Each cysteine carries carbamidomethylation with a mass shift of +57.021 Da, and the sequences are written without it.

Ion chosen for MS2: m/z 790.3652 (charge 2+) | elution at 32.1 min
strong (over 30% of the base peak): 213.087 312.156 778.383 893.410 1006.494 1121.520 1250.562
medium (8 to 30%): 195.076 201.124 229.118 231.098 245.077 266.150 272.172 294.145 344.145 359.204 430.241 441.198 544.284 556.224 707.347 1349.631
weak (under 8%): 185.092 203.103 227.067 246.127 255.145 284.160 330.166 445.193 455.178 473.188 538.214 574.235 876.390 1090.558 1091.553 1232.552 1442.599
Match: ETVEDIDAYNASPR
Probability: 0.99
Alternatives: nothing close
Explained intensity: 89%
Protein: Cyclin dependent-like protein (CTHT_0002560, G0RZD3)
Protein positions: 333-346
Organism: Chaetomium thermophilum
Measured neutral mass: 1578.716 Da
Assigned peaks: 185.092 SP internal | 201.124 TV internal | 203.103 a2 | 213.087 b2-H2O | 227.067 ED-H2O internal | 229.118 VE internal | 231.098 b2 | 245.077 ED internal | 255.145 y2-NH3 | 272.172 y2 | 312.156 b3-H2O | 330.166 b3 | 344.145 VED internal | 359.204 y3 | 430.241 y4 | 441.198 b4-H2O | 445.193 TVED internal | 473.188 EDID internal | 544.284 y5 | 556.224 b5-H2O | 574.235 b5 | 707.347 y6 | 778.383 y7 | 876.390 y8-NH3 | 893.410 y8 | 1006.494 y9 | 1121.520 y10 | 1232.552 y11-H2O | 1250.562 y11 | 1349.631 y12

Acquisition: Source organism: Thermochaetoides thermophila. Sample conditions: material: purified mitochondrial complex I. Digestion enzyme: trypsin. Note that the data were acquired on Orbitrap Fusion Lumos with HCD fragmentation.